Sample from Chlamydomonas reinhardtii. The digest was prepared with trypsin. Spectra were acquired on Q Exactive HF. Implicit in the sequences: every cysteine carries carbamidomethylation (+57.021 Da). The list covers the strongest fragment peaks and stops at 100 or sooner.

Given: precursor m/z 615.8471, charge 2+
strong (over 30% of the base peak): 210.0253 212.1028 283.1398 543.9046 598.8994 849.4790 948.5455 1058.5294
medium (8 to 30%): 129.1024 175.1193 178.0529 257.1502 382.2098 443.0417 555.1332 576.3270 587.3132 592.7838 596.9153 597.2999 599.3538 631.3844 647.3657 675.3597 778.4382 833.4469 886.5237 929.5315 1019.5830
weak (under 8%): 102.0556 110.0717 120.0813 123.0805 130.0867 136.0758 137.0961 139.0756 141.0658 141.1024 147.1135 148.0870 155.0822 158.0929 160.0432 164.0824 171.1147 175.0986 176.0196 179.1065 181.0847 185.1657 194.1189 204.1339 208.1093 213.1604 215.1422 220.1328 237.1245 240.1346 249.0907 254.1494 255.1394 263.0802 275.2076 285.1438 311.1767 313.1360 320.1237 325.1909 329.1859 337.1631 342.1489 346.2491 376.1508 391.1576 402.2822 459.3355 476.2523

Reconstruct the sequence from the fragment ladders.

The precursor ion at m/z 615.8471 carries charge 2+, so its neutral mass is 1229.680 Da.

The y ladder begins at 19.018 (water plus a proton) and is read from the C-terminus:
y1 147.1135: +128.0957 = K
y2 275.2076: +128.0941 = K
y3 346.2491: +71.0415 = A
y4 459.3355: +113.0864 = L/I
y6 631.3844: +172.0489 = possibly D + G
y7 778.4382: +147.0538 = F
y8 849.4790: +71.0408 = A
y9 948.5455: +99.0665 = V
y10 1019.5830: +71.0375 = A
Whole peptide (MH+) minus the last y ion: 211.10 = possibly N + P

The b series is read from the N-terminus and starts from a proton (1.007):
b1 141.0658: +140.0585 = P with the terminal +43.01
b2 212.1028: +71.0370 = A
b3 283.1398: +71.0370 = A
b4 382.2098: +99.0700 = V

From these steps alone: (carb)-PAAVAF<172.0489>LAKK. Read L as L or I.

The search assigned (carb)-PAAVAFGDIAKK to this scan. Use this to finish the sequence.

172.0489: GD, 172.048 by calculation
Calculated mass 1229.677 Da; observed 1229.680 Da.

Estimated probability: 0.85
Ions assigned:
y1 147.1135
y2 275.2076
y3 346.2491
y4 459.3355
y6 631.3844
y7 778.4382
y8 849.4790
y9 948.5455
y10 1019.5830
b1 141.0658
b2 212.1028
b3 283.1398
b4 382.2098
y1-18 129.1024
y1-17 130.0867
internal-FGD 320.1237
F immonium 120.0813